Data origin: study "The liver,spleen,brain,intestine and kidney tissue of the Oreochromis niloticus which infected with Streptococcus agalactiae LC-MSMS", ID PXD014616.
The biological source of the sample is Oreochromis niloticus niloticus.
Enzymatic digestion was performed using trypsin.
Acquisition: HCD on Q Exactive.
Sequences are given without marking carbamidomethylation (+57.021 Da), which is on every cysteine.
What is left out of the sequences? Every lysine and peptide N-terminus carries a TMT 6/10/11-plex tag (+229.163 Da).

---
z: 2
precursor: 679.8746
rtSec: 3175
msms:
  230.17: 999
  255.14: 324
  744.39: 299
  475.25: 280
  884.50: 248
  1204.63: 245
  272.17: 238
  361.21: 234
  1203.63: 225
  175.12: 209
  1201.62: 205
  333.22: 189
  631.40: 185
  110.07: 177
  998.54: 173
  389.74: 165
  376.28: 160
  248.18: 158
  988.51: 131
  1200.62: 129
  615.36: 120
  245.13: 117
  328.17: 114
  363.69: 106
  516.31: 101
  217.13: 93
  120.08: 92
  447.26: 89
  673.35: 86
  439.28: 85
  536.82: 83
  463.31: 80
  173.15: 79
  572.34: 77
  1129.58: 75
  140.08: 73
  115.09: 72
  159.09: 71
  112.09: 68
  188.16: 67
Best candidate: MNPTAPFVPR (high)
Modified residues: only the fixed ones
Formula: C59[13C]4H100N15[15N]O15S
Intensity explained: 59%
Protein's organism: Oreochromis niloticus
Neutral mass: 1357.735 Da
Assigned peaks: 230.17 [cleaved tag] | 255.14 [y2-NH3] | 744.39 [b5] | 475.25 [b2] | 884.50 [y8] | 272.17 [y2] | 361.21 [b1] | 175.12 [y1] | 333.22 [a1] | 998.54 [y9] | 988.51 [b7] | 615.36 [y5] | 245.13 [int(PF)] | 217.13 [int(PF-CO)] | 120.08 [imm. F] | 447.26 [a2] | 673.35 [b4] | 112.09 [imm. R-NH3]